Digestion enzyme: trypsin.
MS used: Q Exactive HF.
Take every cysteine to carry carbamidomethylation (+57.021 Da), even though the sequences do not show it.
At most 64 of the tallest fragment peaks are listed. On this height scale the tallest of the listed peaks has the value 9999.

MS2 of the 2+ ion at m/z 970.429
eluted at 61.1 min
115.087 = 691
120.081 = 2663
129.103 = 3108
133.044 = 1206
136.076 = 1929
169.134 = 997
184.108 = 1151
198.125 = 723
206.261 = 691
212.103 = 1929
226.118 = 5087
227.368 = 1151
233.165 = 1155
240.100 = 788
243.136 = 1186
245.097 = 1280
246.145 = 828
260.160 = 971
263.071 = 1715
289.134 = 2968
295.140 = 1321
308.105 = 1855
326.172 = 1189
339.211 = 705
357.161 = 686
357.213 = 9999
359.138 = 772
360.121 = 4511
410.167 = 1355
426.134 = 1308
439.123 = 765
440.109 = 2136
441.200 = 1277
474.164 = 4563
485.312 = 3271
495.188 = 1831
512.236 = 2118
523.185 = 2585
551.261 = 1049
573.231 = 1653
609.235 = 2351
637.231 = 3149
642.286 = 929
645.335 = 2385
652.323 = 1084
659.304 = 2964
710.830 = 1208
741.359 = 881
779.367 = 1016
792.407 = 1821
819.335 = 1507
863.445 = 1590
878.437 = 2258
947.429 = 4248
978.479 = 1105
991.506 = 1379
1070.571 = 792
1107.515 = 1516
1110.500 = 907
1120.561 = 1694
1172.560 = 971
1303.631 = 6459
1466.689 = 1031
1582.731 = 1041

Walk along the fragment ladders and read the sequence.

Precursor m/z 970.429, charge 2+, neutral mass 1938.843 Da.

Starting from water plus a proton (19.018), the y series reads from the C-terminus:
y2 260.160: +241.142 = maybe L/I + Q; order not shown
y3 357.213: +97.053 = P
y4 485.312: +128.099 = K
y5 645.335: +160.023 = C(+57.02)
y6 792.407: +147.072 = F
y7 863.445: +71.038 = A
y8 978.479: +115.034 = D
y9 1107.515: +129.036 = E
y11 1303.631: +196.116 = maybe P + V; order not shown
y12 1466.689: +163.058 = Y
The whole peptide (MH+) lies 473.16 above the last y ion, matching a gap that this step does not resolve

b series, N-terminal residue first, counted from a proton (1.007):
b2 212.103: +211.096 = maybe N + P; order not shown
b3 359.138: +147.035 = M(+15.99)
b4 474.164: +115.026 = D
b5 637.231: +163.067 = Y

From these steps alone: [211.096]M[+15.9949]DY[196.116]EDAFCKP[241.142].

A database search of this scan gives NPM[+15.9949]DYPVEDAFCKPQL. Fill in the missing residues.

NP accounts for the 211.096 gap (calc. 211.096).
PV accounts for the 196.116 gap (calc. 196.121).
QL accounts for the 241.142 gap (calc. 241.143).
Peptide mass: 1938.849 Da (calculated).

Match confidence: 0.99
Ion assignments: 120.08 (immonium F), 133.04 (immonium C(cam)), 136.08 (immonium Y), 184.11 (a2), 212.10 (b2), 243.14 (y2-17), 260.16 (y2), 295.14 (b3-64), 326.17 (internal PVE), 357.21 (y3), 359.14 (b3), 360.12 (internal PM[+15.9949]D), 410.17 (b4-64), 426.13 (internal M[+15.9949]DY), 441.20 (internal PVED), 474.16 (b4), 485.31 (y4), 512.24 (internal PVEDA), 523.19 (internal PM[+15.9949]DY), 573.23 (b5-64), 609.24 (a5), 637.23 (b5), 645.34 (y5), 652.32 (y11^2+), 659.30 (internal PVEDAF), 792.41 (y6), 863.45 (y7), 978.48 (y8), 1107.52 (y9), 1303.63 (y11), 1466.69 (y12)